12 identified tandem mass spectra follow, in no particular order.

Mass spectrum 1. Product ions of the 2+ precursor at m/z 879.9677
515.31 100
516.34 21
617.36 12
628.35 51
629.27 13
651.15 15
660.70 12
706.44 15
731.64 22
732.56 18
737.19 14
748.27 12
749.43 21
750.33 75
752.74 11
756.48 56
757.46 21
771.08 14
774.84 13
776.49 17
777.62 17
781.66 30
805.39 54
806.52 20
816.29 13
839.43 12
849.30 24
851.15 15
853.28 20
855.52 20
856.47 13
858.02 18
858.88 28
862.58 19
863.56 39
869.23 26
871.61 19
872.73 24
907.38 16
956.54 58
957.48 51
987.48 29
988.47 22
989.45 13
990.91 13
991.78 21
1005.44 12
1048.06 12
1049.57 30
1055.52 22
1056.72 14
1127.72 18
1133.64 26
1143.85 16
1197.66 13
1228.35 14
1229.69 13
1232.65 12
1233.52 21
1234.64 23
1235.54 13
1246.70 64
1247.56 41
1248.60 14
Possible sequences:
* VVQSIFEAEQLVDGPK: probable
Theoretical neutral mass: 1757.9200 Da; Matched intensity: 21%; Protein: Cyclic phosphodiesterase (KP509_32G007300, A0A8T2QSW2); Measured neutral mass: 1757.921 Da
Peak labels: 515.31 [y5], 628.35 [y6], 756.48 [y7], 956.54 [y9], 1232.65 [y11], 516.34 [y5+i], 629.27 [y6+i], 757.46 [y7+i]

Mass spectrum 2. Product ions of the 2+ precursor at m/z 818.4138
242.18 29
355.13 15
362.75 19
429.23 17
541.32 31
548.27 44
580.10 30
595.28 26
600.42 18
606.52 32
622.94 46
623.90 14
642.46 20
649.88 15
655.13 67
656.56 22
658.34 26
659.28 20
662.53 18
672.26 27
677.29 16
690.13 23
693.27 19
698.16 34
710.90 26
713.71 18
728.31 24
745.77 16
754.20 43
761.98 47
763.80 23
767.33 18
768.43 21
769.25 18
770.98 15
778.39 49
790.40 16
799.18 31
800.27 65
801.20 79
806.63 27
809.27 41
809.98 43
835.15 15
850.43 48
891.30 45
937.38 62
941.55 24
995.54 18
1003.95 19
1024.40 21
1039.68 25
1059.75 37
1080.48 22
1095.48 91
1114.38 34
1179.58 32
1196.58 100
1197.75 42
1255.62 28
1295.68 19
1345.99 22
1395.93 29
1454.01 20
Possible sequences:
* LQVVTGTSSSQNASEK: secure
Theoretical neutral mass: 1634.8111 Da; Matched intensity: 33%; Protein: GRAM domain-containing protein (KP509_38G053800, A0A8T2Q402); Measured neutral mass: 1634.813 Da
Peak labels: 548.27 [y5], 850.43 [y8], 937.38 [y9], 1095.48 [y11], 1196.58 [y12], 1295.68 [y13], 698.16 [y14^2], 761.98 [y15^2], 242.18 [b2], 541.32 [b5], 658.34 [y6-18], 768.43 [b8-18], 1255.62 [b13-18], 809.27 [precursor-18^2], 1197.75 [y12+i]

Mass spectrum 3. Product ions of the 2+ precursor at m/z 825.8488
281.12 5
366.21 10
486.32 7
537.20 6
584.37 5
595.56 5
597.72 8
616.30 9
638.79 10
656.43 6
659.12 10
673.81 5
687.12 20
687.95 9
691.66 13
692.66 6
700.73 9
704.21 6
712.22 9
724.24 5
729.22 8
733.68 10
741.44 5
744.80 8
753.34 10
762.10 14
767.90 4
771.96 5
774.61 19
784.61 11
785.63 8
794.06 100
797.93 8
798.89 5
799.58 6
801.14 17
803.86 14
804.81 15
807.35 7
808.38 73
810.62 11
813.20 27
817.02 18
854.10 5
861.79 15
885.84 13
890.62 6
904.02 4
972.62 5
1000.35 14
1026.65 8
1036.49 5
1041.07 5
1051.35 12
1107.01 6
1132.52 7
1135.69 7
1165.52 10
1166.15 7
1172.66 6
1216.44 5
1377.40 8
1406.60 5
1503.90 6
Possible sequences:
* GLWEEM[Oxidation]DDTHM[Oxidation]VR: probable
Theoretical neutral mass: 1649.6814 Da; Matched intensity: 11%; Measured neutral mass: 1649.683 Da
Peak labels: 659.12 [y5], 1036.49 [y8], 1165.52 [y9], 486.32 [b4], 762.10 [b6], 1377.40 [b11], 638.79 [y10-18^2], 817.02 [precursor-18^2]

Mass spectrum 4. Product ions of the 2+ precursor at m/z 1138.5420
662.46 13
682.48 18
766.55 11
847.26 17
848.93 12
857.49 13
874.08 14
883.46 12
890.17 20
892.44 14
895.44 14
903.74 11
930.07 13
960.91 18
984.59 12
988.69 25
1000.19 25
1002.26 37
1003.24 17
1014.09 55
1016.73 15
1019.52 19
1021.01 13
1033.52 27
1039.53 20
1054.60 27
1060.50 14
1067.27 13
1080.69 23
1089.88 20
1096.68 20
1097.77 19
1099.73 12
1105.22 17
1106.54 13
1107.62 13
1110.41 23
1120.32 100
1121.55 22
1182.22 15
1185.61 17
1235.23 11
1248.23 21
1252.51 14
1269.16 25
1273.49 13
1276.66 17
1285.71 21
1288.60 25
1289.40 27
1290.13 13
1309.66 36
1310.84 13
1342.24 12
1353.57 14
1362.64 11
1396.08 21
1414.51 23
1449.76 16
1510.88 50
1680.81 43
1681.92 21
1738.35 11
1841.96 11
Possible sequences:
* DGM[Oxidation]YLGLGSGPASSTAISYVGEK: probable
Theoretical neutral mass: 2275.0678 Da; Matched intensity: 15%; Protein: ribose-5-phosphate isomerase (KP509_02G052600, A0A8T2V8X2); Measured neutral mass: 2275.069 Da
Peak labels: 682.48 [y6], 1054.60 [y10], 1510.88 [y16], 1680.81 [y18], 766.55 [b7], 892.44 [b9-18], 1309.66 [y13 or b14]

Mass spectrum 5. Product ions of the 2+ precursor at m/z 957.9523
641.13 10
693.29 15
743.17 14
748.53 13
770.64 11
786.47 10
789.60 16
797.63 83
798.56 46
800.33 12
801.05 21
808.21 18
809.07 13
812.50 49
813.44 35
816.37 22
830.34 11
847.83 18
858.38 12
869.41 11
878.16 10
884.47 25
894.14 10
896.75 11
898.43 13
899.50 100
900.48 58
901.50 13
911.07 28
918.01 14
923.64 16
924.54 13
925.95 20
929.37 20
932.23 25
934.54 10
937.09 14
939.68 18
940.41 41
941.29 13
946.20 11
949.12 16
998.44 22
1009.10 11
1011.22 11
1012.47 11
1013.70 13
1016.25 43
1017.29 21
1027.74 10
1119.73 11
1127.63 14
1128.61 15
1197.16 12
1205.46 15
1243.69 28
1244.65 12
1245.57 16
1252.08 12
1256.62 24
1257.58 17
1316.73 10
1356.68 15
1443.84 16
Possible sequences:
* ETLESVEDIPTYAEYR: probable
Theoretical neutral mass: 1913.8895 Da; Matched intensity: 26%; Protein: NADH dehydrogenase [ubiquinone] 1 alpha subcomplex subunit 5 (KP509_36G039500, A0A8T2QDM6); Measured neutral mass: 1913.890 Da
Peak labels: 899.50 [y7], 1012.47 [y8], 1127.63 [y9], 1256.62 [y10], 786.47 [y13^2], 1016.25 [b9], 998.44 [b9-18], 949.12 [precursor-18^2], 900.48 [y7+i], 1017.29 [b9+i], 1257.58 [y10+i]

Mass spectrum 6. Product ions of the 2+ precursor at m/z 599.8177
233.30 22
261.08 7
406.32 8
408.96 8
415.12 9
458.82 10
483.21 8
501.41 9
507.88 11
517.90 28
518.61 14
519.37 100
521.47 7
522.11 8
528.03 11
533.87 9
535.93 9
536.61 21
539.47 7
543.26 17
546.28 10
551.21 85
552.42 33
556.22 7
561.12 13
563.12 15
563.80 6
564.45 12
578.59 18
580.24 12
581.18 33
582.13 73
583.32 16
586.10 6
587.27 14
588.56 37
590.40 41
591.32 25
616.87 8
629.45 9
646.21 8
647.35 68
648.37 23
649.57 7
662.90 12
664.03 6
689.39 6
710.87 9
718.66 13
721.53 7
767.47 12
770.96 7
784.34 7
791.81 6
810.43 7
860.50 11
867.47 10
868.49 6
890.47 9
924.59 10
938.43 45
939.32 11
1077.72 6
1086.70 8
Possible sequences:
* IFAGQYIMAGK: probable
* IFAGYQIMAGK: outside chance
These differ by one swap of neighbours.
Theoretical neutral mass: 1197.6216 Da; Matched intensity: 26%; Protein: PPIase cyclophilin-type domain-containing protein (KP509_24G058000, A0A8T2RVD6); Measured neutral mass: 1197.621 Da
Peak labels for the first candidate: 406.32 [y4], 519.37 [y5], 810.43 [y7], 867.47 [y8], 938.43 [y9], 543.26 [y10^2], 261.08 [b2], 924.59 [b8], 233.30 [a2], 590.40 [precursor-18^2], 868.49 [y8+i], 939.32 [y9+i]

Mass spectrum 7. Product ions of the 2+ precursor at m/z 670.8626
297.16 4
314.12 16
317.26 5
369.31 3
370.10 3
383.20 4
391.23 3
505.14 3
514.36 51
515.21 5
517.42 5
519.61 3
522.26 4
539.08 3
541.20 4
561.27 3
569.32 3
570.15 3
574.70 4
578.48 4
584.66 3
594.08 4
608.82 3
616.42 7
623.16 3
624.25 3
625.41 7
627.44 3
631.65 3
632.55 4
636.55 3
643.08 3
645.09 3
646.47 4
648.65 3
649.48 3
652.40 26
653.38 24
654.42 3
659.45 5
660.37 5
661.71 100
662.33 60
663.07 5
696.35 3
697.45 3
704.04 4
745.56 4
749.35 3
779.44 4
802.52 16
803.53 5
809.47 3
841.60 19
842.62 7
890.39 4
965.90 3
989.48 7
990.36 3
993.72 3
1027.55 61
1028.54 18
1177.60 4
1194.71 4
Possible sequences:
* QGQPQGEVTVGLK: secure
Theoretical neutral mass: 1339.7096 Da; Matched intensity: 51%; Measured neutral mass: 1339.711 Da
Peak labels: 317.26 [y3], 517.42 [y5], 616.42 [y6], 745.56 [y7], 802.52 [y8], 1027.55 [y10], 514.36 [y10^2], 314.12 [b3], 297.16 [b3-17], 522.26 [b5-17], 1177.60 [b12-17], 383.20 [a4], 661.71 [precursor-18^2], 803.53 [y8+i], 1028.54 [y10+i]

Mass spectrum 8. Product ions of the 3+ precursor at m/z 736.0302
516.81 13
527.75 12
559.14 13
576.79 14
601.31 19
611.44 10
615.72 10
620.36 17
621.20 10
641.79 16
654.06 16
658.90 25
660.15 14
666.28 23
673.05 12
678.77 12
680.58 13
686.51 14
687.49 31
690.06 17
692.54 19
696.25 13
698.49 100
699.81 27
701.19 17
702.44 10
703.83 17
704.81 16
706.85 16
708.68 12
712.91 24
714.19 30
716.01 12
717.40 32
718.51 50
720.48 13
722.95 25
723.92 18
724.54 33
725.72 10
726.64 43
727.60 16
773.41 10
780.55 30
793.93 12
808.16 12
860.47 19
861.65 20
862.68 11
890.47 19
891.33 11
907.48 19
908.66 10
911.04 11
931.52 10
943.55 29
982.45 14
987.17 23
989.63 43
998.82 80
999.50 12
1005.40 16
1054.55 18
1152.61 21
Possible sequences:
* VSHLQENVFFDGVNGELSSK: probable
Theoretical neutral mass: 2205.0702 Da; Matched intensity: 26%; Protein: CYTH domain-containing protein (KP509_10G052700, A0A8T2TVY9); Measured neutral mass: 2205.069 Da
Peak labels: 620.36 [y6], 890.47 [y9], 1005.40 [y10], 1152.61 [y11], 576.79 [y11^2], 699.81 [y13^2], 907.48 [b8], 1054.55 [b9], 601.31 [b10^2], 658.90 [b11^2], 687.49 [b12^2], 793.93 [b14^2], 943.55 [b17^2], 987.17 [b18^2], 717.40 [y7-17], 891.33 [y9+i], 908.66 [b8+i]

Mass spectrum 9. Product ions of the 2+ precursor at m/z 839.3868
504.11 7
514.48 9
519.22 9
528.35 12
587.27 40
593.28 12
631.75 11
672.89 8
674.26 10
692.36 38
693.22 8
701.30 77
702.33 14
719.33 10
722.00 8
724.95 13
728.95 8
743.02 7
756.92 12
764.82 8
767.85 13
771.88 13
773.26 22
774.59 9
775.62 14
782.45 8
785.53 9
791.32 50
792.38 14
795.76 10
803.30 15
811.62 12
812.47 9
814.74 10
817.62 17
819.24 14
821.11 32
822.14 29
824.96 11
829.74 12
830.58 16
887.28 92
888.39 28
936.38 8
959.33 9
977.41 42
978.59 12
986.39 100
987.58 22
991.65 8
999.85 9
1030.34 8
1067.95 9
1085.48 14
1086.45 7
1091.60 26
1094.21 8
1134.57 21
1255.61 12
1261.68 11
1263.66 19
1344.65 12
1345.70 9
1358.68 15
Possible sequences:
* DGFSDAVVWNPWER: probable
Theoretical neutral mass: 1676.7583 Da; Matched intensity: 54%; Protein: glucose-6-phosphate 1-epimerase (KP509_29G016800, A0A8T2R6N2); Measured neutral mass: 1676.759 Da
Peak labels: 587.27 [y4], 701.30 [y5], 887.28 [y6], 986.39 [y7], 1085.48 [y8], 1358.68 [y11], 593.28 [b6], 692.36 [b7], 791.32 [b8], 977.41 [b9], 504.11 [b5-18], 674.26 [b7-18], 959.33 [b9-18], 830.58 [precursor-18^2], 693.22 [b7+i], 702.33 [y5+i], 792.38 [b8+i], 888.39 [y6+i], 978.59 [b9+i], 987.58 [y7+i], 1086.45 [y8+i]

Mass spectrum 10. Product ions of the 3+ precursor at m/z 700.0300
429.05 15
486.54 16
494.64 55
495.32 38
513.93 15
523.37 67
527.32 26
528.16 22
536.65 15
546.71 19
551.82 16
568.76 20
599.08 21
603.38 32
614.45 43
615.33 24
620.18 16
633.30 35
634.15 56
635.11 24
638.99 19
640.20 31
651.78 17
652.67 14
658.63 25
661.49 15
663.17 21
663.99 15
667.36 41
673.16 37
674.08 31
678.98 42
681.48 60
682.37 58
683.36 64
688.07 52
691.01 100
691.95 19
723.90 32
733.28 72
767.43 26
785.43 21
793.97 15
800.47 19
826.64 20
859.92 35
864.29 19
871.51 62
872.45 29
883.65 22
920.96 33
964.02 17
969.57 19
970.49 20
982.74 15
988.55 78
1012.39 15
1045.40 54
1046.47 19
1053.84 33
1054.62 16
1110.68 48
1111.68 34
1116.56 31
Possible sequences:
* EKPVIGTVSAAGPGTVGEDGTR: probable
Theoretical neutral mass: 2097.0702 Da; Matched intensity: 34%; Protein: 20 kDa chaperonin, chloroplastic (KP509_14G038800, A0A8T2T793); Measured neutral mass: 2097.068 Da
Peak labels: 634.15 [y6], 733.28 [y7], 988.55 [y10], 1045.40 [y11], 523.37 [y11^2], 1116.56 [y12], 920.96 [y20^2], 982.74 [b10], 527.32 [b11^2], 1110.68 [b12], 633.30 [b14^2], 683.36 [b15^2], 883.65 [b19^2], 970.49 [y10-18], 635.11 [y6+i], 1046.47 [y11+i], 1111.68 [b12+i]

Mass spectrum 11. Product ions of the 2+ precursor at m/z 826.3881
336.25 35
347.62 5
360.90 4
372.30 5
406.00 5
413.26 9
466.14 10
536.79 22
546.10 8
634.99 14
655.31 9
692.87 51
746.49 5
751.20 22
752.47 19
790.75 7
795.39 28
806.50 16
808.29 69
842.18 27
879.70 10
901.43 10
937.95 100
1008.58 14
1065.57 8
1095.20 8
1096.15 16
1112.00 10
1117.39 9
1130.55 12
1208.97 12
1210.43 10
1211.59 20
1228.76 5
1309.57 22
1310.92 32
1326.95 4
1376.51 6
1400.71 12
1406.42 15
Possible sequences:
* DVQVDSEKTDETSAK: probable
Theoretical neutral mass: 1650.7584 Da; Matched intensity: 15%; Protein: Uncharacterized protein (KP509_37G040600, A0A8T2Q7U5); Measured neutral mass: 1650.762 Da
Peak labels: 406.00 [y4], 751.20 [y7], 1008.58 [y9], 1210.43 [y11], 1309.57 [y12], 655.31 [y12^2], 901.43 [b8], 1117.39 [b10], 1228.76 [b11-18]

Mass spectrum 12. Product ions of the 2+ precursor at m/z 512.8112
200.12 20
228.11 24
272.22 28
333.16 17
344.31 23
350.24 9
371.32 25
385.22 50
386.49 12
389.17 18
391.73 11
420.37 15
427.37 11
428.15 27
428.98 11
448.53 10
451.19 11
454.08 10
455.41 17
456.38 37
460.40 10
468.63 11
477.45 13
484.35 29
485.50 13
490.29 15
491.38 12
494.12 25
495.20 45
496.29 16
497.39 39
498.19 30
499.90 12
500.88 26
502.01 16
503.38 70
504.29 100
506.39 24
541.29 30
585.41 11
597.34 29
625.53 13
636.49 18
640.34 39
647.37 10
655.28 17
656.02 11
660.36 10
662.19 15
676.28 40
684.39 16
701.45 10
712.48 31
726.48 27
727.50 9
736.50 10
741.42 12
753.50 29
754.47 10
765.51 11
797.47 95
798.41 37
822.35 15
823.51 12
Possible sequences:
* NIAEIVIPR: secure
Theoretical neutral mass: 1023.6077 Da; Matched intensity: 34%; Protein: Chlorophyll a-b binding protein, chloroplastic (KP509_07G087800, A0A8T2UIZ2); Measured neutral mass: 1023.608 Da
Peak labels: 272.22 [y2], 385.22 [y3], 484.35 [y4], 597.34 [y5], 726.48 [y6], 797.47 [y7], 228.11 [b2], 428.15 [b4], 541.29 [b5], 640.34 [b6], 753.50 [b7], 200.12 [a2], 428.98 [b4+i], 727.50 [y6+i], 754.47 [b7+i], 798.41 [y7+i]

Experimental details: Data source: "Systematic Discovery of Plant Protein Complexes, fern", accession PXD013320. Derived from Ceratopteris richardii. The proteins underwent trypsin digestion. The instrument in this experiment was Orbitrap Fusion. MS2 resolution: low (0.5 m/z tolerance).